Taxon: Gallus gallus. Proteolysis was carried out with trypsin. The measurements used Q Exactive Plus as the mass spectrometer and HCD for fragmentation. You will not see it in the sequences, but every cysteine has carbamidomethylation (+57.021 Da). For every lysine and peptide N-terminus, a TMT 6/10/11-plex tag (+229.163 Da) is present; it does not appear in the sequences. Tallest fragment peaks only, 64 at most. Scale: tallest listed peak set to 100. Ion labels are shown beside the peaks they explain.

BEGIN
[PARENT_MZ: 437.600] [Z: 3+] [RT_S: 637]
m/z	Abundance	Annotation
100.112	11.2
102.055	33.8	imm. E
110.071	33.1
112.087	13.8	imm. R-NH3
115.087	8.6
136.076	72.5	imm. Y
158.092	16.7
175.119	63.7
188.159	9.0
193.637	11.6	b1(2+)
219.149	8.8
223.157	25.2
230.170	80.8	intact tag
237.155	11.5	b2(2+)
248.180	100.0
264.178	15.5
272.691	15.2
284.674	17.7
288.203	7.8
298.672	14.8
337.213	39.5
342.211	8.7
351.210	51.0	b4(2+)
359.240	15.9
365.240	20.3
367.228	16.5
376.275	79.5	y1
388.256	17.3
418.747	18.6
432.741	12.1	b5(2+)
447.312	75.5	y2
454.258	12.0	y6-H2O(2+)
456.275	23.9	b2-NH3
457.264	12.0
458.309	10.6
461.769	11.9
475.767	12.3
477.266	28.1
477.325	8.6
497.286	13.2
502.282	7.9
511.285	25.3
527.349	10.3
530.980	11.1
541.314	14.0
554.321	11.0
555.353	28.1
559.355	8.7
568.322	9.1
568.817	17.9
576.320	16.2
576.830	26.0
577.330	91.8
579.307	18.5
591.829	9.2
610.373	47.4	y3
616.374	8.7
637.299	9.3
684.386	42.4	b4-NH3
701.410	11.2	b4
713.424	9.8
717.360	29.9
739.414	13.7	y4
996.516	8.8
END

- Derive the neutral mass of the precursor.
  Applying (m/z − 1.00728) × 3 yields 1309.778 Da.

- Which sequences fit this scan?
  * RSVEYAK, probability 99%

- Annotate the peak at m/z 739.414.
  At m/z 739.414: y4, corresponding to the last 4 residues (EYAK), charge 1+.

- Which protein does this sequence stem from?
  Aldehyde dehydrogenase (ALDH1A3, A0A8V0Z2F8), residues 343 to 349; the same sequence is also encoded elsewhere (other genes: 1).